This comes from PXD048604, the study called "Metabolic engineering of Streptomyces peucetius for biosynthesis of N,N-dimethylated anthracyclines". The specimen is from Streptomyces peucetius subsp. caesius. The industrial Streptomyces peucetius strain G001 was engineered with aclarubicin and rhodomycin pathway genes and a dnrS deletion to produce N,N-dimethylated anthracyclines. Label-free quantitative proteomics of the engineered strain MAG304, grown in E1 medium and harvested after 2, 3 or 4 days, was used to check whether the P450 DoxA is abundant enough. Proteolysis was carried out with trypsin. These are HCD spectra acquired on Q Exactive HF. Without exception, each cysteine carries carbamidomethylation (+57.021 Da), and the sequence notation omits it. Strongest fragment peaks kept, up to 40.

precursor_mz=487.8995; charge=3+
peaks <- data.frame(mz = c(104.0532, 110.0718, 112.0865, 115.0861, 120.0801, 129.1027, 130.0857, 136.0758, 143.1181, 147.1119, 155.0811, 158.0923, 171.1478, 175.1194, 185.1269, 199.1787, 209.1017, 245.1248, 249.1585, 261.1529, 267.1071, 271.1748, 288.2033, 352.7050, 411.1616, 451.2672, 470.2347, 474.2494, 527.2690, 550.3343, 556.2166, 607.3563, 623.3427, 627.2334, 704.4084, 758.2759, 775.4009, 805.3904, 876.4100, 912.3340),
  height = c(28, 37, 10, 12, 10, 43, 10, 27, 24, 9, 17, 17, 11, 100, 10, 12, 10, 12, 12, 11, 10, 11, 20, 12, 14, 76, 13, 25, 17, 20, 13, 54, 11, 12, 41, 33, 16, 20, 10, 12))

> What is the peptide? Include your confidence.
1. MSEHASDPGVYIR [99%]

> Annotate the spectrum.
104.0532 is imm(M), 110.0718 is imm(H), 112.0865 is imm(R-NH3), 136.0758 is imm(Y), 155.0811 is int(PG), 158.0923 is y1-NH3, 175.1194 is y1, 209.1017 is int(HA), 267.1071 is int(EH), 271.1748 is y2-NH3, 288.2033 is y2, 352.7050 is y6^2, 411.1616 is int(HASD), 451.2672 is y3, 550.3343 is y4, 556.2166 is b5, 607.3563 is y5, 704.4084 is y6, 758.2759 is b7